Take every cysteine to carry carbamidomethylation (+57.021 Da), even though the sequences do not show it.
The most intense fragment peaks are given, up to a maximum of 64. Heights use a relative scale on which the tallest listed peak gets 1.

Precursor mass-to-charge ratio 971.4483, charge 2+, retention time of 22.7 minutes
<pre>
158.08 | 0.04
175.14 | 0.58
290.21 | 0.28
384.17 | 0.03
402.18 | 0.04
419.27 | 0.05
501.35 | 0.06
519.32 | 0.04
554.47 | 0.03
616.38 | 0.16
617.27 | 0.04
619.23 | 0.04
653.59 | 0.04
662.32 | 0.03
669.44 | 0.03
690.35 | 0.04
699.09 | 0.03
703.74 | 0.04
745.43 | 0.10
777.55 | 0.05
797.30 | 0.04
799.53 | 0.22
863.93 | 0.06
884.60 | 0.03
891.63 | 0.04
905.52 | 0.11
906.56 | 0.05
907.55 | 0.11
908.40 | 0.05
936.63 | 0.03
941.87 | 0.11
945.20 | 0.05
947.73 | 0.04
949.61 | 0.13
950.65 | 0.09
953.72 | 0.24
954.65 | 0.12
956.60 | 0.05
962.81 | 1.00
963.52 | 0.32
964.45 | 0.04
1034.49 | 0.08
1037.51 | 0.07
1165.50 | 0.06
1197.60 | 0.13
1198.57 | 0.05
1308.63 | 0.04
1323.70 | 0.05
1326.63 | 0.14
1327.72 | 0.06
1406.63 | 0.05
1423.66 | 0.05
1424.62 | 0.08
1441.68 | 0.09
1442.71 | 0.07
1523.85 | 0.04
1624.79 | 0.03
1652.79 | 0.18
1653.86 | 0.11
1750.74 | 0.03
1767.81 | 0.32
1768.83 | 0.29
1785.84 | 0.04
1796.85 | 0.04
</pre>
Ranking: {"KSERDEYEQSATVEDR": "99%"}
Modified residues: none
Chemical formula: C78H124N24O34
Monoisotopic mass: 1940.8712 Da
Precursor mass error: +5.6 ppm
Backbone bonds with an ion: 14 of 15
Organism: Trypanosoma brucei
Order not fixed by the main ion series: T12-V13
What each peak is:
- 175.14: y1 +R
- 290.21: y2 +D
- 419.27: y3 +E
- 619.23: y5 +TV
- 690.35: y6 +A
- 777.55: y7 +S
- 905.52: y8 +Q
- 1034.49: y9 +E
- 1197.60: y10 +Y
- 1326.63: y11 +E
- 1441.68: y12 +D
- 799.53: y13^2+ +R
- 863.93: y14^2+ +E
- 907.55: y15^2+ +S
- 501.35: b4
- 616.38: b5 +D
- 745.43: b6 +E
- 1037.51: b8 +YE
- 519.32: b8^2+
- 1165.50: b9 +Q
- 1323.70: b11 +SA
- 662.32: b11^2+
- 1523.85: b13 +TV
- 1652.79: b14 +E
- 1767.81: b15 +D
- 158.08: y1-NH3
- 402.18: y3-NH3
- 1308.63: y11-H2O
- 1423.66: y12-H2O
- 1796.85: y15-NH3
- 1406.63: b12-H2O
- 1750.74: b15-NH3
- 1624.79: a14
- 962.81: precursor-H2O^2+
- 617.27: b5 13C
- 906.56: y8 13C
- 1198.57: y10 13C
- 1327.72: y11 13C
- 1442.71: y12 13C
- 1653.86: b14 13C
- 1768.83: b15 13C

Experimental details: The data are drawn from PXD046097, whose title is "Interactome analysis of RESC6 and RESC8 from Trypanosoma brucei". The sample was sourced from Trypanosoma brucei. Sample details: strain: procyclic form 29-13; material: mitochondrial extract; extract: streptavidin pulldown of biotinylated proteins; genotype: RESC8-TurboID, RESC14 RNAi. Digestion protease: trypsin. Instrument: Orbitrap Fusion Lumos; fragmentation: HCD. Fragment tolerance: 0.5 m/z.